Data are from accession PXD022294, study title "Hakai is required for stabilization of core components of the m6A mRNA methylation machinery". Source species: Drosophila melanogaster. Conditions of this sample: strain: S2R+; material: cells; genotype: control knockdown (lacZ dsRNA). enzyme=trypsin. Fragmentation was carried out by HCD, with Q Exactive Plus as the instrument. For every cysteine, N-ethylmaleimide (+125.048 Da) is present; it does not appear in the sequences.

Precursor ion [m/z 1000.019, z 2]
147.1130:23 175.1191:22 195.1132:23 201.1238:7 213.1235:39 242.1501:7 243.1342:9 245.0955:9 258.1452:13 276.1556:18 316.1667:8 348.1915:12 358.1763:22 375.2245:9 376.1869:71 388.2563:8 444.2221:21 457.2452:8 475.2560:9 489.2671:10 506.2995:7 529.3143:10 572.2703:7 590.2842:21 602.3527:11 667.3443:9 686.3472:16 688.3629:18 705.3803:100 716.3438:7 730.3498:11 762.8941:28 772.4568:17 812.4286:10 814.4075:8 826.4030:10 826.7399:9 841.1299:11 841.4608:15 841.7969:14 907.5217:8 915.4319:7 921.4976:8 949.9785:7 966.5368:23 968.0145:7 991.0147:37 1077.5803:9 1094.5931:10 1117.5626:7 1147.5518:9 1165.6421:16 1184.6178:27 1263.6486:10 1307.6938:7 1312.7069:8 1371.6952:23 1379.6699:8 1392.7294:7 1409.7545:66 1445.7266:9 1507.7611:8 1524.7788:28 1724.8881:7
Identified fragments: 147.1130 (y1), 195.1132 (b2-H2O), 213.1235 (b2), 258.1452 (y2-H2O), 276.1556 (y2), 316.1667 (int. PFA), 348.1915 (a3), 358.1763 (b3-H2O), 375.2245 (y3), 376.1869 (b3), 444.2221 (int. PFAQ), 457.2452 (b4-H2O), 475.2560 (b4), 489.2671 (y4), 572.2703 (b5-H2O), 590.2842 (b5), 602.3527 (y5), 705.3803 (y13²⁺), 762.8941 (y14²⁺), 772.4568 (y7), 812.4286 (y15²⁺), 966.5368 (y9), 991.0147 (prec-H2O²⁺), 1094.5931 (y10), 1165.6421 (y11), 1312.7069 (y12), 1379.6699 (b13-H2O), 1392.7294 (y13-NH3), 1409.7545 (y13), 1507.7611 (y14-NH3), 1524.7788 (y14)
Putative IDs:
1) [Acetyl]-LGYVDPFAQGHGLLNVEK - 80%
Neutral mass: 1998.023 Da